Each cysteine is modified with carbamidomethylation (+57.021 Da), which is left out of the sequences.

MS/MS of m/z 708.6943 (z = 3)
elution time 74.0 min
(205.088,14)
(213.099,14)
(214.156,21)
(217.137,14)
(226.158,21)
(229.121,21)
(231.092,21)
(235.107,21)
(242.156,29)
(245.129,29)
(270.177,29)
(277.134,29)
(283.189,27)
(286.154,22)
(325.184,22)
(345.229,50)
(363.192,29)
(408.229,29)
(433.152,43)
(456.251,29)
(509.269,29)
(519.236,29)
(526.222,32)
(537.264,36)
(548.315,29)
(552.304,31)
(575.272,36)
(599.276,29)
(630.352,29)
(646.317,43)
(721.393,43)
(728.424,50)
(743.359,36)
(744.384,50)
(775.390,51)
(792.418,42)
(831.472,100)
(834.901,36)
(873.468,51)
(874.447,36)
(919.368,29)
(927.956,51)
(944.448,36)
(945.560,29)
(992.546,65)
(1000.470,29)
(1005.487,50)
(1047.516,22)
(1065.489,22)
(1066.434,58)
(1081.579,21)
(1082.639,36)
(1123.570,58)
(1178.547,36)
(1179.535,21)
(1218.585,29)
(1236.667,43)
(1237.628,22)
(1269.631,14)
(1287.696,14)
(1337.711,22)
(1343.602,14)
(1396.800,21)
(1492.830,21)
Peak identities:
992.546: y8
1123.570: y9
873.468: y7-H2O
927.956: y15^2+
728.424: y6
1236.667: y10
834.901: y14^2+
874.447: y7-NH3
270.177: b3
456.251: b4
1337.711: y11
Peptide matches:
  GIVWDTDTLMTYLENPKK - very likely
Elemental formula: C96H150N22O30S
Mass error: +0.1 ppm
Matched intensity: 22%
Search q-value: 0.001
Protein match: Cytochrome c (CYC, C1BFD3)
Taxon: Oncorhynchus mykiss
Order not fixed by the main ion series: G1-V3, D5-D7, T11-Y12, L13-K18

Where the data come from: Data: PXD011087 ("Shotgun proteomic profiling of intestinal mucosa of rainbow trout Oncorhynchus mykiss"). The sample material stems from Oncorhynchus mykiss. Recorded for this sample: material: posterior intestinal mucosa; treatment: Yersinia ruckeri biotype 2 (A7959-11) bath exposure; time: 3 days post exposure; extract: FASP tryptic digest. The digestion used trypsin. Spectrometer: TripleTOF 5600.